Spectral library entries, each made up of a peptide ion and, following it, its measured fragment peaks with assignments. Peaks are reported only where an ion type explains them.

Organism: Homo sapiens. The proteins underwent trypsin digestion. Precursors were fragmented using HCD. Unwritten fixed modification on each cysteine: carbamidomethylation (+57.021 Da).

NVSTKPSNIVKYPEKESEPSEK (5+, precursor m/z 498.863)
<peaks>
- 186.124	100 <a2>
- 214.119	21 <b2>
- 230.624	14 <y4++>
- 363.188	10 <y3>
- 460.241	65 <y4>
- 571.273	14 <y5-H2O>
- 580.278	53 <y10++>
- 654.335	49 <y17+++>
- 661.810	31 <y11++>
- 676.315	32 <y6>
- 697.033	17 <y18+++>
- 725.858	30 <y12++>
- 775.393	22 <y13++>
- 805.357	25 <y7>
- 933.459	13 <y8>
- 1159.547	21 <y10>
</peaks>
Probability: 99%